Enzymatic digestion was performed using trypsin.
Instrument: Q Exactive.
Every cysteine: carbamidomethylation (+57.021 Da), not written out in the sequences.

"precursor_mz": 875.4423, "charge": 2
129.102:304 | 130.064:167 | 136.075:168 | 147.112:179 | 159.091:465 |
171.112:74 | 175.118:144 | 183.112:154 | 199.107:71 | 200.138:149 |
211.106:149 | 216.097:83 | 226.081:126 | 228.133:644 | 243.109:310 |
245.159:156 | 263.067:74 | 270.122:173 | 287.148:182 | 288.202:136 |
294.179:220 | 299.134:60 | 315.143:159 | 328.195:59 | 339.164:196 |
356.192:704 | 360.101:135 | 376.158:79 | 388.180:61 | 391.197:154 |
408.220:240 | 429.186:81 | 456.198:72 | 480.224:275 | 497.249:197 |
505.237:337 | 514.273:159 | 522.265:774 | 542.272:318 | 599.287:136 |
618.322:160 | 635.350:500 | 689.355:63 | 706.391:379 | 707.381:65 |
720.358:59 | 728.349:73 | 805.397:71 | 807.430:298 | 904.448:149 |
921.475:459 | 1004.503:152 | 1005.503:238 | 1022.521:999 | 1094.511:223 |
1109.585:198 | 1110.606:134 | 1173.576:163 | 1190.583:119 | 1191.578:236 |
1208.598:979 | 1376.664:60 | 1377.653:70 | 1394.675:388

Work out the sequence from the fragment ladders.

The neutral mass calculated from the precursor m/z 875.4423 and charge 2+ is 1748.870 Da.

y ions: C-terminus first, starting mass water plus a proton (19.018):
y1 147.112: +128.094 = K
y2 294.179: +147.067 = F
y3 408.220: +114.041 = N
y4 522.265: +114.045 = N
y5 635.350: +113.085 = L/I
y6 706.391: +71.041 = A
y7 807.430: +101.039 = T
y8 921.475: +114.045 = N
y9 1022.521: +101.046 = T
y10 1208.598: +186.077 = W
y11 1394.675: +186.077 = W
Subtracting the last y ion from MH+: 355.20 = a stretch of undetermined residues

In the b series, reading runs from the N-terminus and begins at a proton (1.007):
b2 228.133: +227.126 = perhaps A + R, or L/I + N, or Q + V (order unknown)
b3 356.192: +128.059 = Q
b4 542.272: +186.080 = W
b5 728.349: +186.077 = W

Result: [227.126]QWWTNTALNNFK, incomplete where a mass is shown. Mass does not tell L from I, so L stands for either.

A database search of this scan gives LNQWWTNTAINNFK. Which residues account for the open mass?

227.126 Da is LN, whose residues add up to 227.127.
Total: 1748.863 Da calculated, 1748.870 Da from the precursor.

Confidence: confident
Annotated peaks: 129.102 [y1-H2O], 147.112 [y1], 159.091 [imm. W], 200.138 [a2], 211.106 [b2-NH3], 216.097 [TN internal], 228.133 [b2], 243.109 [NQ internal], 287.148 [QW-CO internal], 294.179 [y2], 315.143 [QW internal], 328.195 [a3], 339.164 [b3-NH3], 356.192 [b3], 376.158 [NNF internal], 388.180 [TNTA internal], 391.197 [y3-NH3], 408.220 [y3], 429.186 [NQW internal], 505.237 [y4-NH3], 514.273 [a4], 522.265 [y4], 542.272 [b4], 618.322 [y5-NH3], 635.350 [y5], 689.355 [y6-NH3], 706.391 [y6], 728.349 [b5], 807.430 [y7], 904.448 [y8-NH3], 921.475 [y8], 1004.503 [y9-H2O], 1005.503 [y9-NH3], 1022.521 [y9], 1190.583 [y10-H2O], 1191.578 [y10-NH3], 1208.598 [y10], 1376.664 [y11-H2O], 1377.653 [y11-NH3], 1394.675 [y11]